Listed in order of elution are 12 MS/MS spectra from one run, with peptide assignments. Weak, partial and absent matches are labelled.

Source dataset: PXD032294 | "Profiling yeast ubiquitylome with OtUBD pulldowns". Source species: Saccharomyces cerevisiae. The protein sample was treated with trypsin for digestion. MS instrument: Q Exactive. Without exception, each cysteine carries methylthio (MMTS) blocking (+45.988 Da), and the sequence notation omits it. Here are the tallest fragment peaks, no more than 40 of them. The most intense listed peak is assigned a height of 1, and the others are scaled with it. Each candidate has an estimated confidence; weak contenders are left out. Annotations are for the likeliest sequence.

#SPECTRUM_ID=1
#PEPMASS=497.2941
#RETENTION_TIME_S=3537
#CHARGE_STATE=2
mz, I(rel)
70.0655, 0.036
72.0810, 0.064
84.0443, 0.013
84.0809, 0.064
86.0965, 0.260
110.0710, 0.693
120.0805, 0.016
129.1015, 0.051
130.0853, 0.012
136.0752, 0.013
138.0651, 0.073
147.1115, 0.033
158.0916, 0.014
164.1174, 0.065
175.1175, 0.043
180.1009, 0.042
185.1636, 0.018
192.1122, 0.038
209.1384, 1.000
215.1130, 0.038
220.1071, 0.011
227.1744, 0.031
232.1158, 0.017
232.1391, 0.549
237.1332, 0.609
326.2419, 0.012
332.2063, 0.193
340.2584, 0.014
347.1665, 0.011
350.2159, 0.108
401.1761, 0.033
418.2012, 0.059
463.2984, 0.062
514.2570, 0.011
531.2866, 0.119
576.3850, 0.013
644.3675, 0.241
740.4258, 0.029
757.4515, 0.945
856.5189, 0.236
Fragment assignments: 175.12 -> y_1 +R | 232.14 -> y_2 +G | 347.17 -> y_3 +N[+0.9840] | 418.20 -> y_4 +A | 531.29 -> y_5 +L | 644.37 -> y_6 +L | 757.45 -> y_7 +I | 856.52 -> y_8 +V | 237.13 -> b_2 +HV | 350.22 -> b_3 +I | 463.30 -> b_4 +L | 576.39 -> b_5 +L | 158.09 -> y_1-17 | 215.11 -> y_2-17 | 401.18 -> y_4-17 | 514.26 -> y_5-17 | 740.43 -> y_7-17 | 332.21 -> b_3-18 | 209.14 -> a_2 | 227.17 -> IL internal | 326.24 -> VIL internal | 340.26 -> ILL internal | 72.08 -> imm. V | 86.10 -> imm. L/I | 110.07 -> imm. H
First choice: HVILLAN[+0.9840]GR (99%)
Mass error: -3.1 ppm
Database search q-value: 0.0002

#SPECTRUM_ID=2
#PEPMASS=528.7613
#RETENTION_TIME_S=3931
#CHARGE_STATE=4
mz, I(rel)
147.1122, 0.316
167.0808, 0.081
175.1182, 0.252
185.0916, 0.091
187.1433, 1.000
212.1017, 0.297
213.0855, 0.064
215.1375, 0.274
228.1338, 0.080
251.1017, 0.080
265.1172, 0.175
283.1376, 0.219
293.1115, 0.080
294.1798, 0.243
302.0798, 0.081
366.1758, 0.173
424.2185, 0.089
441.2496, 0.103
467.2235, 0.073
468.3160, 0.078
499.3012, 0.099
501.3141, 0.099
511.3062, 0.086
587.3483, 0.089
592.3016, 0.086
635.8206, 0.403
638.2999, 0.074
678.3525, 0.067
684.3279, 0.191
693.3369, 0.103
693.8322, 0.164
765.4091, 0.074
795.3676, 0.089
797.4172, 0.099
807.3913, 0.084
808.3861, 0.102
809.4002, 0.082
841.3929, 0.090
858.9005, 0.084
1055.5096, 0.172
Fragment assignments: 147.11 -> y_1 +K | 294.18 -> y_2 +F | 441.25 -> y_3 +F | 684.33 -> y_5 +NE | 1055.51 -> y_8 +DKQ | 592.30 -> y_9^2 +K | 635.82 -> y_10^2 +S | 424.22 -> y_10^3 | 693.34 -> y_11^2 +N[+0.9840] | 808.39 -> y_13^2 +TE | 858.90 -> y_14^2 +T | 795.37 -> y_6-17 | 283.14 -> PNA internal | 693.83 -> y_11^2+i
First choice: IPNATTEN[+0.9840]SKDKQNEFFK (98%)
Mass error: -0.5 ppm
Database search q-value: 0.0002

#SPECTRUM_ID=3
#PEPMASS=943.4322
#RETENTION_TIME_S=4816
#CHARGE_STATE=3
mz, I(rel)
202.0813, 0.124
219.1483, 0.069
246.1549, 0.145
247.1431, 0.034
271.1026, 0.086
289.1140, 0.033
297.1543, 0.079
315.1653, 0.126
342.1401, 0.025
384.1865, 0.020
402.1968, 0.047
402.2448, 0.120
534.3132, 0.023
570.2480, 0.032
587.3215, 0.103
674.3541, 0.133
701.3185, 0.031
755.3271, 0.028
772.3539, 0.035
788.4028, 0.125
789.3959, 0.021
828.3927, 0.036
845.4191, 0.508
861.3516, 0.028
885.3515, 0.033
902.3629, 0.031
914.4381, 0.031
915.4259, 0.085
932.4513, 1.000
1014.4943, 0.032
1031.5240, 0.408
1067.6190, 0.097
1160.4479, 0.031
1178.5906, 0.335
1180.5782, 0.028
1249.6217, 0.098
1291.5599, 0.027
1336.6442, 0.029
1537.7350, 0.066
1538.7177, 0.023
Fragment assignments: 246.15 -> y_2 +AR | 402.24 -> y_4 +GV | 587.32 -> y_6 +GQ | 674.35 -> y_7 +S | 788.40 -> y_8 +N | 845.42 -> y_9 +G | 932.45 -> y_10 +S | 1031.52 -> y_11 +V | 1178.59 -> y_12 +F | 1249.62 -> y_13 +A | 1336.64 -> y_14 +S | 1537.74 -> y_16 +SN | 202.08 -> b_2 +NS | 315.17 -> b_3 +I | 402.20 -> b_4 +S | 701.32 -> b_7 +NAN | 772.35 -> b_8 +A | 1291.56 -> b_13 | 828.39 -> y_9-17 | 914.44 -> y_10-18 | 915.43 -> y_10-17 | 1014.49 -> y_11-17 | 297.15 -> b_3-18 | 384.19 -> b_4-18 | 570.25 -> b_6-17 | 755.33 -> b_8-17 | 902.36 -> b_9-17 | 1160.45 -> b_12-18 | 219.15 -> FV-28 internal | 247.14 -> FV internal | 271.10 -> SNS-18 internal | 289.11 -> SNS internal
First choice: NSISNANAM[+15.9949]N[+0.9840]GSISNSAFVSGNSGQGVAR (90%)
Mass error: -1.5 ppm

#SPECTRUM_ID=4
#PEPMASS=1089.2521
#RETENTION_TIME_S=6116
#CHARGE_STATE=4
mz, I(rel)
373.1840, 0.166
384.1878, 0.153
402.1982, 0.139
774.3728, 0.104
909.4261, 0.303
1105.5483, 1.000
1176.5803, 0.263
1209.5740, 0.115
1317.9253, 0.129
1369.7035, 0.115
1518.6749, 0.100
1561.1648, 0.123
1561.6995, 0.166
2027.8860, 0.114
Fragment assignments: 909.43 -> y_8 | 1105.55 -> y_10 +PV | 1176.58 -> y_11 +A | 1561.16 -> y_29^2 | 402.20 -> b_4 | 774.37 -> b_7 +PFQ | 384.19 -> b_4-18 | 1561.70 -> b_15-18 | 373.18 -> PFQ internal
First choice: ISSNPFQTENLSSSSENDDVENHSLSNDKAPVSESQSFPK with an M+2 precursor (55%)

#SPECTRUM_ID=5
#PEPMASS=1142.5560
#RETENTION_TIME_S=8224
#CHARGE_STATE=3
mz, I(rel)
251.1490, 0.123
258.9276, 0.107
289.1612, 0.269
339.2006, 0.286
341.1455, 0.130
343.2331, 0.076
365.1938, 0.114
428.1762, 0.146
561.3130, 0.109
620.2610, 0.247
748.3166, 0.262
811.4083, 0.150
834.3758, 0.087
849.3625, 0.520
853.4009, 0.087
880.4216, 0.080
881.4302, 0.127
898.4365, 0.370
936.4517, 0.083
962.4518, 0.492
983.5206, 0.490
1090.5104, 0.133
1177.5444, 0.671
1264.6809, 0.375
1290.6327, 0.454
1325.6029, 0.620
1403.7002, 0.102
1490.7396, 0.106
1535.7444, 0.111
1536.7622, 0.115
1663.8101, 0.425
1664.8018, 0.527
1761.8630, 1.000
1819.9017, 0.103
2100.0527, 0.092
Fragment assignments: 289.16 -> y_2 +NR | 620.26 -> y_5 +DTD | 748.32 -> y_6 +Q | 849.36 -> y_7 +T | 962.45 -> y_8 +L | 1090.51 -> y_9 +Q | 1177.54 -> y_10 +S | 1290.63 -> y_11 +L | 1403.70 -> y_12 +L | 1490.74 -> y_13 +S | 1664.80 -> y_15 +SS | 1761.86 -> y_16 +P | 881.43 -> y_16^2 | 2100.05 -> y_19 +PIQ | 251.15 -> b_2 +LH | 365.19 -> b_3 +N | 561.31 -> b_5 +PV | 811.41 -> b_7 +SY | 898.44 -> b_8 +S | 1325.60 -> b_12 | 1535.74 -> b_14 +PI | 1663.81 -> b_15 +Q | 936.45 -> y_17-18^2 | 880.42 -> b_8-18 | 339.20 -> PIQ internal | 341.15 -> NEP internal | 428.18 -> PSNE internal
First choice: LHNPVSYSPSNEPIQPSSSLLSQLTQDTDNR with an M+1 precursor (90%)

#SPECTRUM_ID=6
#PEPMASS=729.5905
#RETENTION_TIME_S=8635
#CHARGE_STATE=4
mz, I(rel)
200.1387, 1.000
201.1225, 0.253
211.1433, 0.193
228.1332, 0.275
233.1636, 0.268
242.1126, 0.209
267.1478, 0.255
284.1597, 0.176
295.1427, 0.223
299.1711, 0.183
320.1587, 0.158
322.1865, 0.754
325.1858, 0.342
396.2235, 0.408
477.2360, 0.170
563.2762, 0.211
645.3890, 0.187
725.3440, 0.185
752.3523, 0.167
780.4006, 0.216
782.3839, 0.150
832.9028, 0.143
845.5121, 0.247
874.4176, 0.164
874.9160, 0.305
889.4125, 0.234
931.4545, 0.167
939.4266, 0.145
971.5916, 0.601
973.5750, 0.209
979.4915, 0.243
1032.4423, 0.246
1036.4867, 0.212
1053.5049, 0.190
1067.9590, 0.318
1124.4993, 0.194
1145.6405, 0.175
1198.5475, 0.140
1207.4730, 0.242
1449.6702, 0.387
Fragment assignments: 322.19 -> y_2 +FR | 780.40 -> y_6 | 1207.47 -> y_9 +YCD | 939.43 -> y_15^2 | 1032.44 -> y_17^2 +GE | 1124.50 -> y_19^2 +IA | 201.12 -> b_2 +IS | 1067.96 -> b_19^2 | 284.16 -> b_3-18 | 320.16 -> TAF internal
First choice: ISTAFFIAGEELEGNKYCDTNKDFR with an M+1 precursor (90%)
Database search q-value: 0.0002

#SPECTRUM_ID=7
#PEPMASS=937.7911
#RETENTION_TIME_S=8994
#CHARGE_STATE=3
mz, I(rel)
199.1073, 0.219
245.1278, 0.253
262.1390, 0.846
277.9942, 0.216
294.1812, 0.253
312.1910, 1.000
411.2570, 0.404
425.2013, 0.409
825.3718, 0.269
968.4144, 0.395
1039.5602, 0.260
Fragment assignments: 262.14 -> y_2 +DK | 425.20 -> y_3 +Y | 968.41 -> y_8 | 199.11 -> b_2 +TP | 312.19 -> b_3 +I | 411.26 -> b_4 +V | 1039.56 -> b_9 | 294.18 -> b_3-18
First choice: TPIVKEELEDADNFLKDDAELYDK with an M+1 precursor (85%); or TPIVKEELEDADN[+0.9840]FLKDDAELYDK (5%)
A deamidated peptide is hard to tell from a heavier isotope of the unmodified one.
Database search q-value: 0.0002

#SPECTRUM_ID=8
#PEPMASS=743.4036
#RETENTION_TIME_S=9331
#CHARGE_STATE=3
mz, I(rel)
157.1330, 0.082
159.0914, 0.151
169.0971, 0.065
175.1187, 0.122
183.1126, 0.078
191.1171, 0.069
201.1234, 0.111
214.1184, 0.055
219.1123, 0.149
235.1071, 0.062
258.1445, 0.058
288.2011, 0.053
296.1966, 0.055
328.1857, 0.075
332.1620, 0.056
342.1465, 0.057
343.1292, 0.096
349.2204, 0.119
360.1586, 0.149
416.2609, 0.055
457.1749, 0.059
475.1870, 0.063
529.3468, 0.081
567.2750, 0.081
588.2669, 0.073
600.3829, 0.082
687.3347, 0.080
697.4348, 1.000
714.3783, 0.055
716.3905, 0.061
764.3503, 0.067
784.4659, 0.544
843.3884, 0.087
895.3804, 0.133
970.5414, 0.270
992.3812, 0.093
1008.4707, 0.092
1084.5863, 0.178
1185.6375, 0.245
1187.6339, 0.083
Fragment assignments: 175.12 -> y_1 +R | 288.20 -> y_2 +L | 201.12 -> b_2 +LS | 183.11 -> b_2-18 | 296.20 -> b_3-18
First choice: LSLNSSTPMEDLPLRERLR with an M+1 precursor (60%)

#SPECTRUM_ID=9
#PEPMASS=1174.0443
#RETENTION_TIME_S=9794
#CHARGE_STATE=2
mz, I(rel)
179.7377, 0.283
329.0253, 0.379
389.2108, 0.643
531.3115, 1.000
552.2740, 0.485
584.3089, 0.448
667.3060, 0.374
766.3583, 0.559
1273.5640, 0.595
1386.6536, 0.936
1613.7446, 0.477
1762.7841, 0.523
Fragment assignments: 389.21 -> y_3 +NQK | 552.27 -> y_4 +Y | 1273.56 -> y_10 | 1386.65 -> y_11 +L | 1762.78 -> y_14 +CNL | 584.31 -> b_5
First choice: VEQNICNLLNDYTDLYNQK with an M+1 precursor (90%)
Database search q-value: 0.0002

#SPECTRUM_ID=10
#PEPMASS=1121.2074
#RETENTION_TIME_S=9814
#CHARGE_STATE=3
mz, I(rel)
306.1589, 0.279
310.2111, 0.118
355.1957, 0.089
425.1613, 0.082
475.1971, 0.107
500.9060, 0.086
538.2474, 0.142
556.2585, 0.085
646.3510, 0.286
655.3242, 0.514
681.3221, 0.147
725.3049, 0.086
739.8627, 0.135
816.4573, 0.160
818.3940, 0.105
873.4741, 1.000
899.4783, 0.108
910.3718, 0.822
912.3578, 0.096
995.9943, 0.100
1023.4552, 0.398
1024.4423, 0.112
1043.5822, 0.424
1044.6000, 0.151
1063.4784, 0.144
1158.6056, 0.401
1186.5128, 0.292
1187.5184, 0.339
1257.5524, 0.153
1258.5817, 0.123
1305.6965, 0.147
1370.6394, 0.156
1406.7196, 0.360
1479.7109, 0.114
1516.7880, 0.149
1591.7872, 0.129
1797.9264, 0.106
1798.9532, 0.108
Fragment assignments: 646.35 -> y_5 | 816.46 -> y_7 +GL | 873.47 -> y_8 +G | 1043.58 -> y_10 +GI | 1158.61 -> y_11 +D | 1305.70 -> y_12 +F | 1406.72 -> y_13 +T | 556.26 -> b_5 | 655.32 -> b_6 +V | 818.39 -> b_7 +Y | 1063.48 -> b_9 +NM | 425.16 -> b_4-18 | 538.25 -> b_5-18 | 310.21 -> PLV internal
First choice: ETDPLVYNMTSFEQGEITFDGIGGLTEQIR with an M+1 precursor (90%)
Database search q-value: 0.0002

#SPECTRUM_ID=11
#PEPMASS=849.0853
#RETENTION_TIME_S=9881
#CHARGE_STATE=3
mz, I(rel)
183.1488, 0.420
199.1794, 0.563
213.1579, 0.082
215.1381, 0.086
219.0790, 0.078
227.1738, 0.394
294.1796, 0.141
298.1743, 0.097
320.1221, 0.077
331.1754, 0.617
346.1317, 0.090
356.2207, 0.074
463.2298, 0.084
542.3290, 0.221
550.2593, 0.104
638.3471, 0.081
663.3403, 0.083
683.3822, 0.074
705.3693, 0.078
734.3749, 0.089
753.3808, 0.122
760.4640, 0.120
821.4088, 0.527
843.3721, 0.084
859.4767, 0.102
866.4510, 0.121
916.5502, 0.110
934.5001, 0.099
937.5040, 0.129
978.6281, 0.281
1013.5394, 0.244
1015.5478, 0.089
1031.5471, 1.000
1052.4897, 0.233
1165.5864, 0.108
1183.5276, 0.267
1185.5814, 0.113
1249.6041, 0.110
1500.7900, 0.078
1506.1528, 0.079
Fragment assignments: 463.23 -> y_4 | 550.26 -> y_5 +S | 663.34 -> y_6 +L | 734.37 -> y_7 +A | 821.41 -> y_8 +S | 934.50 -> y_9 +I | 1031.55 -> y_10 +P | 1249.60 -> y_12 +AM[+15.9949] | 227.17 -> b_2 +LI | 356.22 -> b_3 +E | 1052.49 -> b_9 | 1183.53 -> b_10 +M | 331.18 -> y_2-18 | 1013.54 -> y_10-18 | 199.18 -> a_2 | 219.08 -> AM[+15.9949] internal | 298.17 -> PIS internal
First choice: LIEFGFTDEMIAM[+15.9949]PISALSGGW[+15.9949]K (70%)

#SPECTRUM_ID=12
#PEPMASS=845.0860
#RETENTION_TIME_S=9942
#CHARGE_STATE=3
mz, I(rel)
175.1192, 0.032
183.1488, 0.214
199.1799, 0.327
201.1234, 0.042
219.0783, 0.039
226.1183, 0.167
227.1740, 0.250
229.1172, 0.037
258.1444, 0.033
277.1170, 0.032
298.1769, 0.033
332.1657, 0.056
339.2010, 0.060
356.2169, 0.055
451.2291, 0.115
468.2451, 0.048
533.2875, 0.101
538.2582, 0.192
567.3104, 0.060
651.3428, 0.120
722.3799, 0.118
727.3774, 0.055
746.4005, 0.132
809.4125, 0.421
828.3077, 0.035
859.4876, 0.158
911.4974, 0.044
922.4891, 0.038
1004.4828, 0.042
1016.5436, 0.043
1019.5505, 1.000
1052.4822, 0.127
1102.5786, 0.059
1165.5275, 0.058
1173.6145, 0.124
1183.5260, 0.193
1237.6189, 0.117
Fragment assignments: 451.23 -> y_4 | 226.12 -> y_4^2 | 538.26 -> y_5 +S | 651.34 -> y_6 +L | 722.38 -> y_7 +A | 809.41 -> y_8 +S | 922.49 -> y_9 +I | 1019.55 -> y_10 +P | 1237.62 -> y_12 +AM[+15.9949] | 227.17 -> b_2 +LI | 356.22 -> b_3 +E | 1052.48 -> b_9 | 1183.53 -> b_10 +M | 1102.58 -> y_11-64 | 1173.61 -> y_12-64 | 1165.53 -> b_10-18 | 199.18 -> a_2 | 201.12 -> IS internal | 219.08 -> AM[+15.9949] internal | 258.14 -> LSG internal | 277.12 -> EF internal | 298.18 -> PIS internal
First choice: LIEFGFTDEMIAM[+15.9949]PISALSGGW[+3.9949]K (85%)
Mass error: +3.2 ppm
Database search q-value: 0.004